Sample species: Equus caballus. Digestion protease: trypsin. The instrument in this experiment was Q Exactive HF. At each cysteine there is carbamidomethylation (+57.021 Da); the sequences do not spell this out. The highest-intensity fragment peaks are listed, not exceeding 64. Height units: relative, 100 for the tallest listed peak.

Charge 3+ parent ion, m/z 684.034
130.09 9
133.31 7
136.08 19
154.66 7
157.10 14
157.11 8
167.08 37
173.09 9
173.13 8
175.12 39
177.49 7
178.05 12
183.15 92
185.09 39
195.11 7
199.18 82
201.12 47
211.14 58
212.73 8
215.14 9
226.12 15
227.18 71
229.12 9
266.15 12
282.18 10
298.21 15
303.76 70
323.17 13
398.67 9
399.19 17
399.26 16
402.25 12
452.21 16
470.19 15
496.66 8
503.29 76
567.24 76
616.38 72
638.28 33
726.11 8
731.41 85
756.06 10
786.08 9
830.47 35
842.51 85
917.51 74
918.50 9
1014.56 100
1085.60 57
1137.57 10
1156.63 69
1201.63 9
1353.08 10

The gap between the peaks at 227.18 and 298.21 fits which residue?
The gap is 71.03, which matches alanine (A), residue mass 71.04.

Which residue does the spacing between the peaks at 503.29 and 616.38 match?
A gap of 113.09 fits leucine or isoleucine (L/I), residue mass 113.08.

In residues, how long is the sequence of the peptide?
Its length is 19 residues.

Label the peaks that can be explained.
1014.56 (y9), 731.41 (y6), 199.18 (a2), 503.29 (y4), 567.24 (int. PPQED), 917.51 (y8), 616.38 (y5), 227.18 (b2), 1085.60 (y10), 201.12 (int. N(+0.98)I-CO), 175.12 (y1), 185.09 (int. PS), 167.08 (int. PS-H2O), 830.47 (y7), 638.28 (int. PPQEDA), 399.19 (int. PSVN(+0.98)), 399.26 (b4), 452.21 (int. PPQE), 226.12 (int. PQ), 298.21 (b3), 470.19 (int. PQED), 157.10 (int. PS-CO), 323.17 (int. PPQ), 402.25 (y3), 215.14 (int. IT), 229.12 (int. N(+0.98)I), 173.09 (int. AT), 157.11 (y1-H2O), 195.11 (int. PP)

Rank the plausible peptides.
ILATPPQEDAPSVN(+0.98)ITNIR, probability 99%